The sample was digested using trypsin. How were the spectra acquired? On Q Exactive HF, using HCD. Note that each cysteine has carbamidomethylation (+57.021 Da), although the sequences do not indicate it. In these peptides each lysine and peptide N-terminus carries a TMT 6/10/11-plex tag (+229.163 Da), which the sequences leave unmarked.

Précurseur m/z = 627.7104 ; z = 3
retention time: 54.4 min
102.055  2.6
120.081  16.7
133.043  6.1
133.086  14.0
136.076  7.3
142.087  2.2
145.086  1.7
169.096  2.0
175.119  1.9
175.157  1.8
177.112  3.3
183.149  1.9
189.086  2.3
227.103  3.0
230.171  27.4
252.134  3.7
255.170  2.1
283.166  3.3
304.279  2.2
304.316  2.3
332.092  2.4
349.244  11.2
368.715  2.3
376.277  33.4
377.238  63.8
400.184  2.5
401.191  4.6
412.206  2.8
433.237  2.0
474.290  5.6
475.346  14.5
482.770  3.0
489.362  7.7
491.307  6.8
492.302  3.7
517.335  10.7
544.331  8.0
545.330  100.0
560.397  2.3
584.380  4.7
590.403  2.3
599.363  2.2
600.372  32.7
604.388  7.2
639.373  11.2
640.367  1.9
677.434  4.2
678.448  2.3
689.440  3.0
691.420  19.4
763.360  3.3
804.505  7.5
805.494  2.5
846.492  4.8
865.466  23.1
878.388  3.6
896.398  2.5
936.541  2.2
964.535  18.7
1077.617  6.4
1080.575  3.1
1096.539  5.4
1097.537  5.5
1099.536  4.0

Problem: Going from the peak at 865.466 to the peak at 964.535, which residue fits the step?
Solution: The separation is 99.069, consistent with valine (V) at residue mass 99.068.

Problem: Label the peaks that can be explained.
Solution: immonium E at 102.06, immonium F at 120.08, immonium Y at 136.08, tag ion at 230.17, y1 at 376.28, b2-H2O at 474.29, y2 at 475.35, b2 at 492.30, y3 at 604.39, b3 at 639.37, y4 at 691.42, y5 at 804.51, b5 at 865.47, a6 at 936.54, b6 at 964.54, b7 at 1077.62

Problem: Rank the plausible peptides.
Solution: YVFPEVLLSEVK, probability 99%

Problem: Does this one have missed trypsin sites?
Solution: None were missed.

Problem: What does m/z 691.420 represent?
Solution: m/z 691.420 = y4; the last 4 residues (SEVK), charge 1+.

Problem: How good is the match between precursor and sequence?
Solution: Compared with the calculated m/z (627.7094), the error amounts to +1.5 ppm.